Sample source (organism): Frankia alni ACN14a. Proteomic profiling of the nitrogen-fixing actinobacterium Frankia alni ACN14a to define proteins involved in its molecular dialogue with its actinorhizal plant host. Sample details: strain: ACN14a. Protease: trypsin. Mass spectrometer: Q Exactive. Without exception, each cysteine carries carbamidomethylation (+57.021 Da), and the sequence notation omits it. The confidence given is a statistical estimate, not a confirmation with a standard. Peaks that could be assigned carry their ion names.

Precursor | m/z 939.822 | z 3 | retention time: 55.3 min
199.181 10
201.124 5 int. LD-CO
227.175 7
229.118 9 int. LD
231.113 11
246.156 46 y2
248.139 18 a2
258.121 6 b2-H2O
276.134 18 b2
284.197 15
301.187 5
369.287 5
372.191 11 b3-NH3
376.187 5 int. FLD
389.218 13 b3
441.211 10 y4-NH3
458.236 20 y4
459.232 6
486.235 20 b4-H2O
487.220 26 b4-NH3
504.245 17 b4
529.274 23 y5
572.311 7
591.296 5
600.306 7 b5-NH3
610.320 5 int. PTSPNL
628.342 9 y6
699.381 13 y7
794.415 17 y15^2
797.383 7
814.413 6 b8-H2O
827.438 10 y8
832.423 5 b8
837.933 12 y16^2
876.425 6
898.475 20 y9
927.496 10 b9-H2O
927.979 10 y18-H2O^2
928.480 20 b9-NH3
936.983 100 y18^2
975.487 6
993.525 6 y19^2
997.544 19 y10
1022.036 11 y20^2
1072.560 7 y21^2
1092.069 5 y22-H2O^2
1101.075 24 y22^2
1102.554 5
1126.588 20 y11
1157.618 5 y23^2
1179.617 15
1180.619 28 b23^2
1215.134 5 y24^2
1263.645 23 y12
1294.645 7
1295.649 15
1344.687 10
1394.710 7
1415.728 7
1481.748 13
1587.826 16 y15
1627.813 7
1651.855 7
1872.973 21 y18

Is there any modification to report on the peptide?
Modifications to report: none.

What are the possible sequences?
QFLDIGTGIPTSPNLHEVAQAVAPDAR (0.99)

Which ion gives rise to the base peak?
m/z 936.983 corresponds to y18^2, i.e. the last 18 residues (PTSPNLHEVAQAVAPDAR), charge 2+.

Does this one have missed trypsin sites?
Missed cleavages: none.

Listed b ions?
b2, b3, b4, b8 and b23.

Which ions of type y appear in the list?
y2, y4, y5, y6, y7, y8, y9, y10, y11, y12, y15, y16, y18, y19, y20, y21, y22, y23 and y24.